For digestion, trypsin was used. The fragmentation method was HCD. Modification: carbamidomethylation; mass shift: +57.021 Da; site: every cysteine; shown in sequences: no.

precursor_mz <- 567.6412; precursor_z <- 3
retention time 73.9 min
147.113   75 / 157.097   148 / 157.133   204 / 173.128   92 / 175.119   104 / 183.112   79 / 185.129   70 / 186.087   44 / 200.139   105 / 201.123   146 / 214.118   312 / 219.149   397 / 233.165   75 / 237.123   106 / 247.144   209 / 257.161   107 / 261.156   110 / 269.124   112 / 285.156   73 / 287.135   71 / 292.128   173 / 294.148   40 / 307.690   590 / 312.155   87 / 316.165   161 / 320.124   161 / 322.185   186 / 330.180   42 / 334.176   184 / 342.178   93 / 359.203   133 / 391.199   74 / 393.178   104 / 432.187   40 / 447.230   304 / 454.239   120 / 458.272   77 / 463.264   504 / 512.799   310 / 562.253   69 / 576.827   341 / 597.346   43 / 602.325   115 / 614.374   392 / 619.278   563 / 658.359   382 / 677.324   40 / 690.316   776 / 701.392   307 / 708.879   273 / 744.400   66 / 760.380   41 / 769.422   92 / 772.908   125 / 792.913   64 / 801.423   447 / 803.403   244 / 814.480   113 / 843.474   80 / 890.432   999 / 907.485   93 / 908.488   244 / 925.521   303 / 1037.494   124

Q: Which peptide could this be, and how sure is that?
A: VGGATYQVPVDVRPSR - 99%

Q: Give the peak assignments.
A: y5++ 307.690 | y8++ 463.264 | y15++ 801.423 | y5 614.374 | y11++ 658.359 | y10++ 576.827 | b3 214.118 | y9++ 512.799 | y8 925.521 | y12++ 708.879 | y8-NH3 908.488 | YQ internal 292.128 | b2 157.097 | y3 359.203 | y14++ 772.908 | a4 257.161 | TYQ internal 393.178 | y1 175.119 | y3-NH3 342.178 | PVD internal 312.155 | YQV internal 391.199 | b4 285.156 | GGAT internal 287.135 | y13++ 744.400 | y15-NH3++ 792.913 | GGA internal 186.087 | y5-NH3 597.346 | b7 677.324

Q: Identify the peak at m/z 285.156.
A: At m/z 285.156 the ion is b4, which denotes the first 4 residues (VGGA), charge 1+.

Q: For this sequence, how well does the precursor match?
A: The theoretical m/z is 567.6408, which gives an error of +0.7 ppm.